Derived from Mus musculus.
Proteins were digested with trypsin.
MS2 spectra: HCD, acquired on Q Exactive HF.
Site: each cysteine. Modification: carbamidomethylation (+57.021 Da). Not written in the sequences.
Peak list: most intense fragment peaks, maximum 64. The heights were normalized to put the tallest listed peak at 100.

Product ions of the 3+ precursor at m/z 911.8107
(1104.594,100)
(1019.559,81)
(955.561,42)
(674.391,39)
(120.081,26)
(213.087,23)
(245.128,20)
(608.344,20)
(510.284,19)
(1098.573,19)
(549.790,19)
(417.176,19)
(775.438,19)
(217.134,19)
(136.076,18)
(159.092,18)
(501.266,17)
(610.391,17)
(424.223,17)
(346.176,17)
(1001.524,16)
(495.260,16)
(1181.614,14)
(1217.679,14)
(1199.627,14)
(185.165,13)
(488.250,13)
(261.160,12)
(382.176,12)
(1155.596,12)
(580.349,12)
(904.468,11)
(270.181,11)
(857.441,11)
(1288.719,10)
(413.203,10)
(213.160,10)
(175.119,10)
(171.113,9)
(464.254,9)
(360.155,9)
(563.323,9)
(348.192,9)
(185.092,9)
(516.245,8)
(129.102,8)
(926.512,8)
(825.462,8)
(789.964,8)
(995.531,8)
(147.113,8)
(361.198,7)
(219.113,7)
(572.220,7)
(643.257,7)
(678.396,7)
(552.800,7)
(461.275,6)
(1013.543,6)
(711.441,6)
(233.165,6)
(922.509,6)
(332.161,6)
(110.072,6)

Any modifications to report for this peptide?
Yes, the following: oxidation on M22.

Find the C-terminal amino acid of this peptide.
That is lysine (K).

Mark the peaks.
110.072 imm. H | 120.081 imm. F | 129.102 y1-H2O | 147.113 y1 | 159.092 imm. W | 185.165 a2 | 213.160 b2 | 346.176 internal-PFT | 360.155 internal-PDF | 417.176 internal-PDFG | 464.254 y4 | 510.284 y9++ | 516.245 internal-PDFGV | 610.391 y6-CH4SO | 674.391 y6 | 678.396 b6 | 711.441 y7-CH4SO | 775.438 y7 | 825.462 b7 | 922.509 y8 | 926.512 b8 | 955.561 y9-CH4SO | 995.531 b9-H2O | 1013.543 b9 | 1019.559 y9 | 1181.614 b10-H2O | 1199.627 b10

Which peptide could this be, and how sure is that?
LVSQLHFTSWPDFGVPFTPIGM(ox)LK
Reliability: 99%
Probable co-eluting peptide: FAYAPSALEGSPSLDAGPPPFGLEWR, charge 3, m/z 911.45; its peaks: 175.119 y1 | 219.113 b2 | 361.198 y2 | 382.176 b3 | 904.468 y7 | 1001.524 y8 | 1098.573 y9 | 1155.596 y10